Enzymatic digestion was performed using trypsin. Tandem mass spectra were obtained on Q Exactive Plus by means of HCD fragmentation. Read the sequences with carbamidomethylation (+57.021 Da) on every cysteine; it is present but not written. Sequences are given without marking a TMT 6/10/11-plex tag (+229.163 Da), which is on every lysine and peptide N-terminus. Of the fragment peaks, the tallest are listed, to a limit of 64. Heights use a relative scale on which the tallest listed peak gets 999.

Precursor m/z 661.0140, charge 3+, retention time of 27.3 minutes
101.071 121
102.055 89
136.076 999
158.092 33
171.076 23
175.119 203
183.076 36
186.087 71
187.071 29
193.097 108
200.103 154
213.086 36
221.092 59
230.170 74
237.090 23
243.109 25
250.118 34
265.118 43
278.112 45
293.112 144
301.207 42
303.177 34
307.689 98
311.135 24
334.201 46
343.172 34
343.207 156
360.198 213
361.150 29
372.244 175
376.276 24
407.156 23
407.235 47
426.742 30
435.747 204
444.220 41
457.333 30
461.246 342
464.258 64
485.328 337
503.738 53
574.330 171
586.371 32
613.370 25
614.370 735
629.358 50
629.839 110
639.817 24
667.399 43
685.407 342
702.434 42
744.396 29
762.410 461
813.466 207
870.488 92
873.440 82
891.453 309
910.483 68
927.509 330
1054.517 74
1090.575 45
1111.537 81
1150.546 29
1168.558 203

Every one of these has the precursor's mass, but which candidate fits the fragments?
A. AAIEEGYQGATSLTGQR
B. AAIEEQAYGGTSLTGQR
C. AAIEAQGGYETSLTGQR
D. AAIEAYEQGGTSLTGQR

AAIEAQGGYETSLTGQR, labeled C.

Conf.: 99%
What each peak is:
101.071	Imm-Q
102.055	Imm-E
136.076	Imm-Y
158.092	y1-NH3
175.119	y1
186.087	internal-QG
193.097	internal-GY-CO
200.103	internal-AQ
221.092	internal-GY
230.170	intact tag
243.109	internal-QGG
265.118	internal-YE-CO
278.112	internal-GGY
293.112	internal-YE
301.207	b1
303.177	y2
343.172	y3-NH3
360.198	y3
372.244	b2
407.156	internal-GGYE
444.220	y4-NH3
457.333	a3
461.246	y4
485.328	b3
574.330	y5
614.370	b4
667.399	b5-H2O
685.407	b5
744.396	y7-H2O
762.410	y7
813.466	b6
870.488	b7
873.440	y8-H2O
891.453	y8
910.483	b8-NH3
927.509	b8
1054.517	y9
1090.575	b9
1111.537	y10
1150.546	y11-H2O
1168.558	y11